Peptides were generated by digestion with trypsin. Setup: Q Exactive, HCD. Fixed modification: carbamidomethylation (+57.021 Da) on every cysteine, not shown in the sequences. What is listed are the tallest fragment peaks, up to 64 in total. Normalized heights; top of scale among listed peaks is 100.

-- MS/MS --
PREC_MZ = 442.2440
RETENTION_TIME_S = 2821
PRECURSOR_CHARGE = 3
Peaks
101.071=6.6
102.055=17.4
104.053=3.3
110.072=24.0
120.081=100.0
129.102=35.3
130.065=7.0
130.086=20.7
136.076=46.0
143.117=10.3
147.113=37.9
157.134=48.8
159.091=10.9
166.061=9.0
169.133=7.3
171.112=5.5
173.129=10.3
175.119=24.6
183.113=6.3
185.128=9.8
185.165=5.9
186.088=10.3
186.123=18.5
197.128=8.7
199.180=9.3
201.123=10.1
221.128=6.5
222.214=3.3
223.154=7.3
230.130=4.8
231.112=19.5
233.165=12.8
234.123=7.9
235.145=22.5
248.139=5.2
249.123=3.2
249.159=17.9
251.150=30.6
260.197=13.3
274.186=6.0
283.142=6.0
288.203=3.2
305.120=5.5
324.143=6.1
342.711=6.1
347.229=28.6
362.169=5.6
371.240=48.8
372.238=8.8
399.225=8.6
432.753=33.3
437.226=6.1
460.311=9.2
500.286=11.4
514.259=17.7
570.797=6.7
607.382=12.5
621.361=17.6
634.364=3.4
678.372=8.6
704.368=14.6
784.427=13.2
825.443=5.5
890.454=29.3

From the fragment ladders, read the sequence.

The neutral mass calculated from the precursor m/z 442.2440 and charge 3+ is 1323.710 Da.

y ladder from the C-terminus, baseline water + proton = 19.018:
y1 175.119: +156.101 = R
y2 274.186: +99.067 = V
y3 371.240: +97.054 = P
y4 500.286: +129.046 = E
y6 704.368: +204.082 = a gap that could be F + G
y7 890.454: +186.086 = W
Subtracting the last y ion from MH+: 434.26 = an open gap

b series | from N-terminus | start H+ (1.007):
b2 185.128: +184.121 = a gap that could be A + L/I
b ion 621.361: +436.233 = an open gap
b ion 678.372: +57.011 = G
b ion 825.443: +147.071 = F

Across the two ladders, b 185.128 to the complement of y 890.454: 250.14 = a gap that could be H + L/I

Combined: [gap 184.121][gap 250.14]WGFEPVR. These steps give only the mass of each gap.

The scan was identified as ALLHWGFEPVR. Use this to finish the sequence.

184.121 Da is AL, whose residues add up to 184.121.
250.14 Da is LH, whose residues add up to 250.143.
Its calculated mass is 1323.709 Da, and the precursor gives 1323.710.

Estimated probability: 0.99
Fragment matches:
mz,ion
102.055,immonium E
110.072,immonium H
120.081,immonium F
157.134,a2
159.091,immonium W
169.133,int PV-CO
175.119,y1
185.128,b2
186.123,y3^2
197.128,int PV
223.154,int LH-CO
251.150,int LH
274.186,y2
324.143,int HW
371.240,y3
500.286,y4
514.259,y8^2
570.797,y9^2
621.361,b5
678.372,b6
704.368,y6
825.443,b7
890.454,y7